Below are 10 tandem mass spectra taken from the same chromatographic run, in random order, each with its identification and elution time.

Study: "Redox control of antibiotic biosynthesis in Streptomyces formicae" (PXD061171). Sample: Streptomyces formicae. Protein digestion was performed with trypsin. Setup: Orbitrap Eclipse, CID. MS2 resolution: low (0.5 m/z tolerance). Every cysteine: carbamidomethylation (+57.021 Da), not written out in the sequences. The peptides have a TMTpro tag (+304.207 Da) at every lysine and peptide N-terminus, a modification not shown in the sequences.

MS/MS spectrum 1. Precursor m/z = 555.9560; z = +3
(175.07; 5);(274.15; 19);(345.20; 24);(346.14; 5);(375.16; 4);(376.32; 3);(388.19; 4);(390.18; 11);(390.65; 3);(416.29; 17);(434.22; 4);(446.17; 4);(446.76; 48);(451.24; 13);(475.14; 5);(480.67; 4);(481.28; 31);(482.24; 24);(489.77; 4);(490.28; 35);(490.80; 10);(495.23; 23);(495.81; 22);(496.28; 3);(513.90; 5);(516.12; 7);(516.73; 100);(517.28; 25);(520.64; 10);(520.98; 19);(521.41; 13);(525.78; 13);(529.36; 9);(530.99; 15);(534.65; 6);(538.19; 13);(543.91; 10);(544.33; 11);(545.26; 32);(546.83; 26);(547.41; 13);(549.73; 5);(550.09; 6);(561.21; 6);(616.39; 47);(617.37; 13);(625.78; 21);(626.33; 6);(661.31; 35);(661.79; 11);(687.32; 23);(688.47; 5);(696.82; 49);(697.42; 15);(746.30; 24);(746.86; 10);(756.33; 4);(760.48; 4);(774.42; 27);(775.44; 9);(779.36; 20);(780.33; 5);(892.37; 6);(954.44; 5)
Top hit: GCAADLSAAEAAVR
Posterior probability: 99%
Interpreted peaks:
175.07 y1
274.15 y2
345.20 y3
388.19 y8²⁺
416.29 y4
446.76 b6²⁺
481.28 b7-H2O²⁺
490.28 b7²⁺
516.73 b8-H2O²⁺
525.78 b8²⁺
545.26 y5
561.21 b9²⁺
616.39 y6
617.37 y6 13C
625.78 b10²⁺
661.31 b11²⁺
687.32 y7
688.47 y7 13C
696.82 b12²⁺
746.30 b13²⁺
774.42 y8
775.44 y8 13C
779.36 b5
780.33 b5 13C
892.37 b6
tR = 61.6 min

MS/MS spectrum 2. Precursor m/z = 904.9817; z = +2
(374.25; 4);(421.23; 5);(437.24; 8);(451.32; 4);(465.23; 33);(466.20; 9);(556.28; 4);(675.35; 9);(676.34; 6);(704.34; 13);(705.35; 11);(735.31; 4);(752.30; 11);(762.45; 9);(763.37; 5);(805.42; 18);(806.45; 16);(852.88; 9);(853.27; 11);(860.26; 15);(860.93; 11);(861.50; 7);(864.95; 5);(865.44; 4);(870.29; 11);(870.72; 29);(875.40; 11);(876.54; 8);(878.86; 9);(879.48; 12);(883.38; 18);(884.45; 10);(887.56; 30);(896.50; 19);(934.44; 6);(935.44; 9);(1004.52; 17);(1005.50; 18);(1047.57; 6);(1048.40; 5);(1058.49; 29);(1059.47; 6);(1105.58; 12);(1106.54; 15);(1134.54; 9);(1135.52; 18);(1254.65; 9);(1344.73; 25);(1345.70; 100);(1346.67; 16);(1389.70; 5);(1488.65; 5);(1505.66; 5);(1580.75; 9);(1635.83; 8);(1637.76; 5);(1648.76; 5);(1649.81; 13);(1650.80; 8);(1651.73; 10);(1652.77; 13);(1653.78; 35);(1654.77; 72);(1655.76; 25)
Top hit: CPLSLETPGEVFR
Posterior probability: 99%
Interpreted peaks:
421.23 y3
437.24 a1
465.23 b1
466.20 b1 13C
675.35 b3
704.34 y6
762.45 b4
763.37 b4 13C
805.42 y7
875.40 b5
876.54 b5 13C
934.44 y8
1004.52 b6
1047.57 y9
1048.40 y9 13C
1105.58 b7
1134.54 y10
1344.73 y12
tR = 80.2 min

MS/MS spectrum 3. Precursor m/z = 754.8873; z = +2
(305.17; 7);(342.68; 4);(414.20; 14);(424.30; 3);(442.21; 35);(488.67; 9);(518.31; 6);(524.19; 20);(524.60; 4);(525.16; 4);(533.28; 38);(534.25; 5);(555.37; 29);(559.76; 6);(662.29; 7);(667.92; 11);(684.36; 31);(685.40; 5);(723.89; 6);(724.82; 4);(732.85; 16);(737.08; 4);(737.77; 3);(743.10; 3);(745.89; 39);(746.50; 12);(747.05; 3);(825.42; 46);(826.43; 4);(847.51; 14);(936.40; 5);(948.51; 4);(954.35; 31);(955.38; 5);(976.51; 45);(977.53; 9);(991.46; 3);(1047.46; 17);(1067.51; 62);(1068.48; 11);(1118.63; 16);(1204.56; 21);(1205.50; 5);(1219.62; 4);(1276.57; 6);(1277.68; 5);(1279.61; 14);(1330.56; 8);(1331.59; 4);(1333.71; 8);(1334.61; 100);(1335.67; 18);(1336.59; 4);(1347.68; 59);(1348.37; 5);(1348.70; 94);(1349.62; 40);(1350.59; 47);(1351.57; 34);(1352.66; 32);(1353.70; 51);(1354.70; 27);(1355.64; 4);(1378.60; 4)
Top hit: HLEYEAATDR
Posterior probability: 99%
Interpreted peaks:
414.20 a1
442.21 b1
488.67 b5²⁺
524.19 b6²⁺
533.28 y5
555.37 b2
559.76 b7²⁺
662.29 y6
667.92 b9²⁺
684.36 b3
685.40 b3 13C
745.89 prec-H2O²⁺
825.42 y7
826.43 y7 13C
847.51 b4
936.40 y8-H2O
948.51 a5
954.35 y8
955.38 y8 13C
976.51 b5
977.53 b5 13C
1047.46 b6
1067.51 y9
1068.48 y9 13C
1118.63 b7
1219.62 b8
1334.61 b9
1335.67 b9 13C
tR = 43.2 min

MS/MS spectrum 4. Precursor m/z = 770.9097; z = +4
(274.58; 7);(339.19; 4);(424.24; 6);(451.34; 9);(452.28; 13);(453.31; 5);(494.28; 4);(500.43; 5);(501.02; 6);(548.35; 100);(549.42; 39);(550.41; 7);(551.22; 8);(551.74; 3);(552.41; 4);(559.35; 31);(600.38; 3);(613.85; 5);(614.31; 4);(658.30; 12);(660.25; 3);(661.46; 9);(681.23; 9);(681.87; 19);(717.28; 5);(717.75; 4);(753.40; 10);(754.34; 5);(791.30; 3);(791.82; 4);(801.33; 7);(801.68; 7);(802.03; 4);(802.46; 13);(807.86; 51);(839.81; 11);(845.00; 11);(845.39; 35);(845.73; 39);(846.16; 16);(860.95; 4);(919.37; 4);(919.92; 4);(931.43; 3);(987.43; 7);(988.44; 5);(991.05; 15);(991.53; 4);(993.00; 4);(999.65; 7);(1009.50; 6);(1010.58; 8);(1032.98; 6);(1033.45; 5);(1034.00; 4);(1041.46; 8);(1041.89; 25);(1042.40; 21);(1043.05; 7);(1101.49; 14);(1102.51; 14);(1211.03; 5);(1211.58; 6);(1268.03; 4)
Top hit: FDYAWNPYYGSWQVPGIALPK
Posterior probability: 99%
Interpreted peaks:
424.24 a1
451.34 y1
452.28 b1
453.31 b1 13C
500.43 y7²⁺
548.35 y2
549.42 y2 13C
613.85 y9²⁺
661.46 y3
801.33 b4
845.73 y5
987.43 b5
988.44 b5 13C
999.65 y7
1041.89 b14²⁺
1101.49 b6
tR = 103.9 min

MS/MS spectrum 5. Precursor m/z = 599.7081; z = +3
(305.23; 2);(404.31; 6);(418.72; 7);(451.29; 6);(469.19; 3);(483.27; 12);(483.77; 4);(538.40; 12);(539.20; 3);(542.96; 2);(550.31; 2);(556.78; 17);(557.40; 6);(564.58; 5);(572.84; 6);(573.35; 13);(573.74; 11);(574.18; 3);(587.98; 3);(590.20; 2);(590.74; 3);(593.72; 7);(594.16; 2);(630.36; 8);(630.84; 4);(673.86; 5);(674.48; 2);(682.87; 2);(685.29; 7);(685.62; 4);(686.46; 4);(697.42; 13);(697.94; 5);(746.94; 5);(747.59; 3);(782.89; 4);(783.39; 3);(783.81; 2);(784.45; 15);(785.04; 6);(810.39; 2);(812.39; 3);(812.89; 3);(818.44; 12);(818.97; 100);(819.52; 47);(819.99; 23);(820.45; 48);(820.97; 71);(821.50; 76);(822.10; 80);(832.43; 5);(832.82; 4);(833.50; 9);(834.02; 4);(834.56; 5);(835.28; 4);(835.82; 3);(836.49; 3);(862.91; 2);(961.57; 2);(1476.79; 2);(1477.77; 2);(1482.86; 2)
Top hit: VKEFFSK
Posterior probability: 99%
Interpreted peaks:
404.31 b1
451.29 y1
483.27 b3²⁺
538.40 y2
556.78 b4²⁺
630.36 b5²⁺
673.86 b6²⁺
685.29 y3
697.42 y6²⁺
818.44 b2-H2O
819.52 b2-NH3
832.43 y4
961.57 y5
tR = 71.6 min

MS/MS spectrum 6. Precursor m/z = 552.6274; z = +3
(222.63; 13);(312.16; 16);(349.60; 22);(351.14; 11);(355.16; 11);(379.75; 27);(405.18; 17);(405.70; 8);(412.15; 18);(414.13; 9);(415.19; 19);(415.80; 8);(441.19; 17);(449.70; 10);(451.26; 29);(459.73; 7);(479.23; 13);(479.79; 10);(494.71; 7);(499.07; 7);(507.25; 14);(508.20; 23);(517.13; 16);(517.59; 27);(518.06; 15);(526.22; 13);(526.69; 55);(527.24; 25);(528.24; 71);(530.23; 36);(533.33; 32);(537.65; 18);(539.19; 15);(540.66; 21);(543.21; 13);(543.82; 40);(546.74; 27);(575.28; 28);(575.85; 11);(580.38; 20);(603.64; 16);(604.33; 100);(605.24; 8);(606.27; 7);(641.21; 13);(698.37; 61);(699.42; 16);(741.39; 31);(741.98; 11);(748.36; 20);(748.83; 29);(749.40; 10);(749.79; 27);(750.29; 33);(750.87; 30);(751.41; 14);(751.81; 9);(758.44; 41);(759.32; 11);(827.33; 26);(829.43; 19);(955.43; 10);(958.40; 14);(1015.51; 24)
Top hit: IDAPGAEGISEHR
Posterior probability: 99%
Interpreted peaks:
312.16 y2
349.60 y6²⁺
415.19 b6²⁺
441.19 y3
449.70 y8²⁺
479.79 b7²⁺
508.20 b8²⁺
526.69 y10²⁺
528.24 y4
533.33 b2
546.74 prec-H2O³⁺
604.33 b3
605.24 b3 13C
641.21 y5
698.37 y6
699.42 y6 13C
741.39 b12²⁺
758.44 b5
759.32 b5 13C
827.33 y7
829.43 b6
955.43 y9
1015.51 b8
tR = 48.9 min

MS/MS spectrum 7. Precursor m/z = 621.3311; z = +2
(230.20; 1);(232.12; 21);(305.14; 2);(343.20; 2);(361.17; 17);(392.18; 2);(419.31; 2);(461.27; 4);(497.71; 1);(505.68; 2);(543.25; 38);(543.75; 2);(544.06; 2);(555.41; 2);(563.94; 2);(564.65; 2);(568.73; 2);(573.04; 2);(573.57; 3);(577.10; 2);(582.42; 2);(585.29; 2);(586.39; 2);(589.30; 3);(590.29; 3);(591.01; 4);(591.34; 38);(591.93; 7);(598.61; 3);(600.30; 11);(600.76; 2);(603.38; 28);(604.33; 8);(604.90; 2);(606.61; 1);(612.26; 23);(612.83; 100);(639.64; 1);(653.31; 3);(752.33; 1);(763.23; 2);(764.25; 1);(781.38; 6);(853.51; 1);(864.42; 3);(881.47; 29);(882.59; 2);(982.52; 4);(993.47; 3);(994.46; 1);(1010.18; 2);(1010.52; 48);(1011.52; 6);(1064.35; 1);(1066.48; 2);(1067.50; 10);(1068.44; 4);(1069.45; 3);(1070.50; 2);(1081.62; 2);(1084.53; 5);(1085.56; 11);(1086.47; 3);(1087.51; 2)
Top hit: RQYEEGR
Posterior probability: 99%
Interpreted peaks:
232.12 y2
361.17 y3
461.27 b1
589.30 b2
612.26 prec-H2O²⁺
653.31 y5
781.38 y6
864.42 b4-NH3
881.47 b4
882.59 b4 13C
982.52 a5
993.47 b5-NH3
994.46 b5-NH3 13C
1010.52 b5
1011.52 b5 13C
1067.50 b6
1068.44 b6 13C
tR = 25.9 min

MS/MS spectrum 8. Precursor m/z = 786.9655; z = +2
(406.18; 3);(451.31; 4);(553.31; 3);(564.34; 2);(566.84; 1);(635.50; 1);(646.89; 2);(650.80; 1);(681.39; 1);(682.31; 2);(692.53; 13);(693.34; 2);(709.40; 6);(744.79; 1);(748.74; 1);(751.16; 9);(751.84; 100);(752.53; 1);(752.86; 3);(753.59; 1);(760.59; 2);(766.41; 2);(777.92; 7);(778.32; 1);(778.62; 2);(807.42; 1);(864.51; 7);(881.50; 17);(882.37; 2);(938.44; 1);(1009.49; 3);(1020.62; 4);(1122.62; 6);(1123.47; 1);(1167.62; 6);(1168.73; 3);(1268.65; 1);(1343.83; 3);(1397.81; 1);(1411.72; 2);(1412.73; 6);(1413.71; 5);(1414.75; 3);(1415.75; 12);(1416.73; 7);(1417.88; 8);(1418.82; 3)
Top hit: TFGVGDGALK
Posterior probability: 99%
Interpreted peaks:
406.18 b1
451.31 y1
553.31 b2
564.34 y2
692.53 y4
693.34 y4 13C
709.40 b4
766.41 b5
777.92 prec-H2O²⁺
864.51 y6
881.50 b6
882.37 b6 13C
938.44 b7
1009.49 b8
1020.62 y8
1122.62 b9
1123.47 b9 13C
1167.62 y9
1168.73 y9 13C
tR = 69.9 min

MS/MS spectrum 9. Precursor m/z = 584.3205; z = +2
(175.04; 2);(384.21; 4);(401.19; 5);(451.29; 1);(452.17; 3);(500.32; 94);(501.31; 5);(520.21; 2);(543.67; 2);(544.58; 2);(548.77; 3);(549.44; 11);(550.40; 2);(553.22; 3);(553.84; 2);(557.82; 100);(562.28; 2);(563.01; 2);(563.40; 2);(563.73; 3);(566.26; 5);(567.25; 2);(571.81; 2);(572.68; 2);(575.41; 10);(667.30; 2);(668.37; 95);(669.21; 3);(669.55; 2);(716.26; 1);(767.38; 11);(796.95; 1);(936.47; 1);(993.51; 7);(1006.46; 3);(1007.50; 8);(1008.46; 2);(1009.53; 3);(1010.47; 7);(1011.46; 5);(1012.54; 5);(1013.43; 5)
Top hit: FTDVPER
Posterior probability: 99%
Interpreted peaks:
175.04 y1
384.21 y3-NH3
401.19 y3
452.17 b1
500.32 y4
501.31 y4 13C
553.22 b2
575.41 prec-H2O²⁺
668.37 b3
669.21 b3 13C
767.38 b4
993.51 b6
tR = 55.0 min

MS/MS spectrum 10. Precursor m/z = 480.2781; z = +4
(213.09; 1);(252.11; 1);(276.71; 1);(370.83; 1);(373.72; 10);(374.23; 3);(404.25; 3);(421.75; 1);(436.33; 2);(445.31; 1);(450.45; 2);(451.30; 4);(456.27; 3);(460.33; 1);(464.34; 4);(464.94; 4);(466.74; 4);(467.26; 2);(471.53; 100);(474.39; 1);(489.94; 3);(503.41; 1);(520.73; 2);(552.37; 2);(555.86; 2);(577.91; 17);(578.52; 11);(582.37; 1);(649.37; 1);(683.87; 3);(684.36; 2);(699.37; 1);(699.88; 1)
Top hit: VVGTEHINPDTK
Posterior probability: 99%
Interpreted peaks:
373.72 y4-H2O²⁺
404.25 b1
451.30 y1
464.34 b6²⁺
552.37 y2
577.91 b8²⁺
683.87 b10²⁺
tR = 54.1 min